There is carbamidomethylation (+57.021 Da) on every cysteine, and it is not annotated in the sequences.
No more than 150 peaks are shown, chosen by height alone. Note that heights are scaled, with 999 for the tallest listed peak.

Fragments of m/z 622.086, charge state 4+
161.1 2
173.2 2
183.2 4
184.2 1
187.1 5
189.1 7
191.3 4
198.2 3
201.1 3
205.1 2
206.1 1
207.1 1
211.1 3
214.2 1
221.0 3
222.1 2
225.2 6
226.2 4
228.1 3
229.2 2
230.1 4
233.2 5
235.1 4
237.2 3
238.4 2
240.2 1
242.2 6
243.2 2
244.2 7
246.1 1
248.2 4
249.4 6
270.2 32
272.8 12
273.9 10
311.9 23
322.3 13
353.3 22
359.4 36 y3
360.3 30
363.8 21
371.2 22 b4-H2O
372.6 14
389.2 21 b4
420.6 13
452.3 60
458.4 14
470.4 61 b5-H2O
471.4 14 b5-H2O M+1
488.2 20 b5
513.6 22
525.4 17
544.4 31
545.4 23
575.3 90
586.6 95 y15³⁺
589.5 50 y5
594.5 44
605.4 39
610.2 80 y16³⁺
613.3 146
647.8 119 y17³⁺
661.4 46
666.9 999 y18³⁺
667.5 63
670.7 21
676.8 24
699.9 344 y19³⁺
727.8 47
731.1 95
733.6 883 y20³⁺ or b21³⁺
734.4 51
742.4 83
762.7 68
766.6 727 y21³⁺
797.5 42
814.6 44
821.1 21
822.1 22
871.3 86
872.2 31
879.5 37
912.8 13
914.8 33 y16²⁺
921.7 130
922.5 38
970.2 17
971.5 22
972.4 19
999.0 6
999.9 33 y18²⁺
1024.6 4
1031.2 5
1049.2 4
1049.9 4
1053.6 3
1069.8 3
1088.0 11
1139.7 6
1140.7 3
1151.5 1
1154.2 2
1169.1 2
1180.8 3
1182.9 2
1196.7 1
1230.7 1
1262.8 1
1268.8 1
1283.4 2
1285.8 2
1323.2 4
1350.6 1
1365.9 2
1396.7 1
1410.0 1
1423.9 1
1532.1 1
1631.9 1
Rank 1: STVTVGLADAFHELNKNVMVALR (near certain)
PTMs: none
Formula: C109H181N31O33S
Theoretical neutral mass: 2484.3159 Da
Explained intensity: 65%
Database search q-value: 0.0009
From protein: Formate--tetrahydrofolate ligase (fhs, A6QHR5)
Species: Staphylococcus aureus
Measured neutral mass: 2484.315 Da
Order not fixed by the main ion series: S1-T2, V3-T4, D9-V18, M19-V20, A21-R23

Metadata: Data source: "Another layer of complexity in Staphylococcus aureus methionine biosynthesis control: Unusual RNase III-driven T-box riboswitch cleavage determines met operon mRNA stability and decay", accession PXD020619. organism=Staphylococcus aureus subsp. aureus str. Newman. Experimental condition: strain: Newman; material: cells; medium: chemically defined medium without methionine; treatment: methionine addition after methionine deprivation; dose: 10 mM methionine. Cleavage enzyme: trypsin. Fragment masses are of low resolution, good to about 0.5 m/z.